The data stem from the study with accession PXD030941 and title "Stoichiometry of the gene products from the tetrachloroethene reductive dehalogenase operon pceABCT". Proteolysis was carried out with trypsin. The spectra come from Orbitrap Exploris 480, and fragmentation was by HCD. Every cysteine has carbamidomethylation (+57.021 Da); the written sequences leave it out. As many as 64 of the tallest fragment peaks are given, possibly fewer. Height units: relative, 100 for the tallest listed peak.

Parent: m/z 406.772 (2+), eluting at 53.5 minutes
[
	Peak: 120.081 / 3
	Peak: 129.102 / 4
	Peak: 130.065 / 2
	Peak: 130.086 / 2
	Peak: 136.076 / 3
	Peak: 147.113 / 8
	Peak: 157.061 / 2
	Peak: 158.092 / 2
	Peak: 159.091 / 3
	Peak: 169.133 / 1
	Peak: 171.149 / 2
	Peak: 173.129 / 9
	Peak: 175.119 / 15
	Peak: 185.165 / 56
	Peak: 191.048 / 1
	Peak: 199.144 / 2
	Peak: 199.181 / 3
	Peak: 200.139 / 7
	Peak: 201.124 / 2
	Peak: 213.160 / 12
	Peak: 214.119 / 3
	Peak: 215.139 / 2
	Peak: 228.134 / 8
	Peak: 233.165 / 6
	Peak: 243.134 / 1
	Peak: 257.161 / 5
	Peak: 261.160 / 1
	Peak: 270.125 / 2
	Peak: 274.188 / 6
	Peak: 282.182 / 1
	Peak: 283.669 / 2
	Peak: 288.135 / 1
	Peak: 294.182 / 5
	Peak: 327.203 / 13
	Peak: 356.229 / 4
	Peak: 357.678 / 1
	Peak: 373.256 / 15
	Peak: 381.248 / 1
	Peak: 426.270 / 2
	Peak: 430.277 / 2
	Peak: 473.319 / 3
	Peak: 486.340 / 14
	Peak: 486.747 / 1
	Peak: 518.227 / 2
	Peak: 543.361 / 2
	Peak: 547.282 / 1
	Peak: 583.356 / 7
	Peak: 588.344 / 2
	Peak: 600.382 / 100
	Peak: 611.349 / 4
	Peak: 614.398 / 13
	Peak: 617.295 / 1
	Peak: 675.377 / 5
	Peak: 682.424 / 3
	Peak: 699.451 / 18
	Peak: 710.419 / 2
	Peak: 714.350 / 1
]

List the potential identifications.
LVNIVVR (99%)

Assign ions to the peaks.
158.092 -> y1-17, 171.149 -> internal VV-28, 175.119 -> y1, 185.165 -> a2, 199.144 -> internal VV, 200.139 -> internal NI-28, 213.160 -> b2, 214.119 -> internal VN, 228.134 -> internal NI, 257.161 -> y2-17, 274.188 -> y2, 327.203 -> b3, 356.229 -> y3-17, 373.256 -> y3, 426.270 -> internal VNIV, 486.340 -> y4, 583.356 -> y5-17, 600.382 -> y5, 682.424 -> y6-17, 699.451 -> y6